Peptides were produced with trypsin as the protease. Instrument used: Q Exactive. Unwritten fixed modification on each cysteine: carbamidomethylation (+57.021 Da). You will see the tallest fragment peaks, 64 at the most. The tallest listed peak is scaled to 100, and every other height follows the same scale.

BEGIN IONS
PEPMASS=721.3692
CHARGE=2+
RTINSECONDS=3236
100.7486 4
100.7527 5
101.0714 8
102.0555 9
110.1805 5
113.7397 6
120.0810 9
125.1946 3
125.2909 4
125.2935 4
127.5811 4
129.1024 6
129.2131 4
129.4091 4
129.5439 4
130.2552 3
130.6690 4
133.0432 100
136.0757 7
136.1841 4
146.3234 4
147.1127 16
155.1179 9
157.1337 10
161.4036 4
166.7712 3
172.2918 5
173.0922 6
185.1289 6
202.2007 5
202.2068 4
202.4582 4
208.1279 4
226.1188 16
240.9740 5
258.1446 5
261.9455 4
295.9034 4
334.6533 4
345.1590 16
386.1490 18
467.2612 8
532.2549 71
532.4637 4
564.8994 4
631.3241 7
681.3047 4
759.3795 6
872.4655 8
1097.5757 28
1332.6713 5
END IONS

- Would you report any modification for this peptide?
  No modifications to list.

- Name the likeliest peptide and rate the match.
  - LACPQLQVPCQK	99%

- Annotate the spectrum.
  - 147.1127: y1+
- 532.2549: y4+
- 631.3241: y5+
- 759.3795: y6+
- 872.4655: y7+
- 1097.5757: y9+
- 185.1289: b2+
- 345.1590: b3+
- 129.1024: y1-H2O+
- 258.1446: y2-NH3+
- 157.1337: a2+
- 386.1490: CPQ internal
- 467.2612: PQLQ internal
- 101.0714: imm Q
- 133.0432: imm C(cam)